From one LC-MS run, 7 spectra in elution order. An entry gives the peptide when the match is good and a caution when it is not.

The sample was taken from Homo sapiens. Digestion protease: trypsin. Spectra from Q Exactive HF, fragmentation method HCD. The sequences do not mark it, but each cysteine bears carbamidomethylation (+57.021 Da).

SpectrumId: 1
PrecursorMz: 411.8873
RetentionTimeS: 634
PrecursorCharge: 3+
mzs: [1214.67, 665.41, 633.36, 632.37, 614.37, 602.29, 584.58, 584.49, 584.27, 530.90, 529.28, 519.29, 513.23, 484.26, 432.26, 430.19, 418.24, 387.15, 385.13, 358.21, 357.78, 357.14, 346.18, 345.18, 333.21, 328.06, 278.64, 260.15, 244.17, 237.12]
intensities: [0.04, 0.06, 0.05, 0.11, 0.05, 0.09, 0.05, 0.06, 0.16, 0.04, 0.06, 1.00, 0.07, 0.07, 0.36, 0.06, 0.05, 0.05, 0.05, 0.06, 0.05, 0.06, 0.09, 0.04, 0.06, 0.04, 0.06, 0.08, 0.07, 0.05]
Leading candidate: AKDDATLSGK(lac)R
Probability correct: 0.40
Marked peaks: y4^2+ (260.15), int. SGK(lac) (345.18), y2-17 (358.21), b4 (430.19), y3 (432.26), y4 (519.29), b6-18 (584.27), b6 (602.29), y5-18 (614.37), y5 (632.37)

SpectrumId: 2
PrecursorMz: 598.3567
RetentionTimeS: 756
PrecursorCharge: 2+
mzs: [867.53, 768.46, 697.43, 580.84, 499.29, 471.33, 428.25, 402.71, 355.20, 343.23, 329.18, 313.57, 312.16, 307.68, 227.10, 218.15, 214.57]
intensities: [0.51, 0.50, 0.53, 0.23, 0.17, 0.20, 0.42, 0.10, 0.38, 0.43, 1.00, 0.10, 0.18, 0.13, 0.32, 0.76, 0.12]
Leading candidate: K(lac)QVAPEKPVK
Probability correct: 0.90
Intensity explained: 76%
Residues the ladder does not order: K1-Q2, P5-E6, P8-K10
Marked peaks: int. PE (227.10), b2-17 (312.16), b2 (329.18), y3 (343.23), int. PEK (355.20), b3 (428.25), y4 (471.33), b4 (499.29), y6 (697.43), y7 (768.46), y8 (867.53)

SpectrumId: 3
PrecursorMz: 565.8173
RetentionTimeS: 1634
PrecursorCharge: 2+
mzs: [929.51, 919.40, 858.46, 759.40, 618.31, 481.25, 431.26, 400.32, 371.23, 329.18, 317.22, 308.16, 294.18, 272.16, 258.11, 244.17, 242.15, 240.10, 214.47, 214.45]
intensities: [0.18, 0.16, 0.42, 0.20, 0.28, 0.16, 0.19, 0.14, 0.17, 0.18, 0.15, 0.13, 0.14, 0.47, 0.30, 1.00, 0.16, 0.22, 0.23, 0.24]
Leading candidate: K(lac)AVNDVNGLK picked at isotope +1
Probability correct: 0.90
Intensity explained: 51%
Residues the ladder does not order: N4-V6, G8-K10
Marked peaks: a2 (244.17), b2 (272.16), y3 (317.22), y4 (431.26), y7 (759.40), y8 (858.46), y9 (929.51)

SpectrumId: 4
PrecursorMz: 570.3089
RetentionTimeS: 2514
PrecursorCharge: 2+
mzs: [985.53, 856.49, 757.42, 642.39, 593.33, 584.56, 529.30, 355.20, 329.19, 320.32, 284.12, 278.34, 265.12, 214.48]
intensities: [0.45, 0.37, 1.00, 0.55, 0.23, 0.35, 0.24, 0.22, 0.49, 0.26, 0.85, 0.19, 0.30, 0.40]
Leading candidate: GPEVDLK(lac)GPR
Probability correct: 0.90
Intensity explained: 71%
Residues the ladder does not order: G1-P2, G8-R10
Marked peaks: b3 (284.12), y3 (329.19), int. K(lac)GP (355.20), y4 (529.30), y5 (642.39), y6 (757.42), y7 (856.49), y8 (985.53)

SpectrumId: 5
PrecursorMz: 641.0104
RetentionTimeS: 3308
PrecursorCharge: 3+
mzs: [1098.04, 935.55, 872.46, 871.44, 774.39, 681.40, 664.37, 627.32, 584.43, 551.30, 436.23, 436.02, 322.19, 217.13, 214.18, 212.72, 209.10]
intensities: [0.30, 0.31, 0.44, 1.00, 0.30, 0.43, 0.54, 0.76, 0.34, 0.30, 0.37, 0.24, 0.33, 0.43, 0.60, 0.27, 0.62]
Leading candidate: AHLGTALK(lac)ANPFGGASHAK picked at isotope +1
Probability correct: 0.40
Marked peaks: b2 (209.10), b3 (322.19), y9^2+ (436.23), b6 (551.30), y7 (627.32), b7 (664.37), y8 (774.39), y9 (871.44), b9 (935.55)

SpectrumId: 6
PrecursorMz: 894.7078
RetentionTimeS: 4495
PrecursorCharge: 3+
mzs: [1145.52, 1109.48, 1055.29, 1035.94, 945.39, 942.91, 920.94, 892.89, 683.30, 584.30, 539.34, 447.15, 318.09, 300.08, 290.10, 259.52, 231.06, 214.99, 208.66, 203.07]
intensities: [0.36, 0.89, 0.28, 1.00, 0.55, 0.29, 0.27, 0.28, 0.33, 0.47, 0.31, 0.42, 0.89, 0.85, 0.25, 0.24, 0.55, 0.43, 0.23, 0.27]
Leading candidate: DDSFFGETSHNYHK(lac)FDSEYER
Probability correct: 0.40
Marked peaks: a2 (203.07), b2 (231.06), a3 (290.10), b3-18 (300.08), b3 (318.09), b4-18 (447.15), y5 (683.30), y7 (945.39), y16^2+ (1035.94), y17^2+ (1109.48), y8 (1145.52)

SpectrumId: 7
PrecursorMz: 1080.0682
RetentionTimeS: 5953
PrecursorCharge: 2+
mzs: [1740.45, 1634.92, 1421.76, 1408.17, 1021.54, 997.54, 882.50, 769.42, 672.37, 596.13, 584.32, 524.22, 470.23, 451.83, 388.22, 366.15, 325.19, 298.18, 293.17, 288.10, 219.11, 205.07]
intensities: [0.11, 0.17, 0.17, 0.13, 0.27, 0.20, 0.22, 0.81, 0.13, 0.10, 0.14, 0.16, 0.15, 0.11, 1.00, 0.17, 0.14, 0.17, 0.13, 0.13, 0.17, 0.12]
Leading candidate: AFM(ox)GTPVQK(lac)LDLPGNLPGSK picked at isotope +1
Probability correct: 0.40
Marked peaks: int. M(ox)G (205.07), b2 (219.11), int. TPV (298.18), int. PVQ (325.19), b3 (366.15), y4 (388.22), b5 (524.22), y7 (672.37), y8 (769.42), y9 (882.50), y10 (997.54), y13-17 (1421.76), y15 (1634.92)